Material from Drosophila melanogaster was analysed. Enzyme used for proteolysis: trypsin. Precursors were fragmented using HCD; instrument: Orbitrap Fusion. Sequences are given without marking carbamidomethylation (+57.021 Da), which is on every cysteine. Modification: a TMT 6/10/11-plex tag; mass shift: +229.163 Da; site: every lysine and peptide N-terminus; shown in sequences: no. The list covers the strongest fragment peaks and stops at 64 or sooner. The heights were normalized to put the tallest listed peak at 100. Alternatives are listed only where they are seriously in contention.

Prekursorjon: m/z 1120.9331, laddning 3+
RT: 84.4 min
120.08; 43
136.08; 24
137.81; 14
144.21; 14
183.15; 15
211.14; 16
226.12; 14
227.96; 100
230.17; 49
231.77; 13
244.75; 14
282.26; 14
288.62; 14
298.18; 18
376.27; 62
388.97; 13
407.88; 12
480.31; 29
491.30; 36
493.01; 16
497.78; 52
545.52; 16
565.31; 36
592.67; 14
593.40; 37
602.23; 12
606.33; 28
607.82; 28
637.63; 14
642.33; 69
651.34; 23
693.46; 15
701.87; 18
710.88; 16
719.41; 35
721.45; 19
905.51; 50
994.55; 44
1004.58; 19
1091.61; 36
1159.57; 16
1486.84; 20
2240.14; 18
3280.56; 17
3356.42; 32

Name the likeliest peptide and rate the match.
LHLQGTDYGSFLANEPSPLSVSVIDDK - confident

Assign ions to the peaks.
| m/z | ion |
|---|---|
| 642.33 | b10-H2O^2 |
| 376.27 | y1 |
| 497.78 | b7^2 |
| 905.51 | y6 |
| 230.17 | whole tag |
| 994.55 | b7 |
| 120.08 | Imm-F |
| 593.40 | b3 |
| 1091.61 | y8 |
| 491.30 | y2 |
| 719.41 | y4 |
| 480.31 | b2 |
| 606.33 | y3 |
| 607.82 | b9^2 |
| 136.08 | Imm-Y |
| 651.34 | b10^2 |
| 1004.58 | y7 |
| 721.45 | b4 |
| 298.18 | int. SPL |
| 211.14 | int. PL |
| 183.15 | int. PL-CO |
| 693.46 | a4 |

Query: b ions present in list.
b2, b3, b4, b7, b9 and b10.

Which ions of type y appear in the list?
y1, y2, y3, y4, y6, y7 and y8.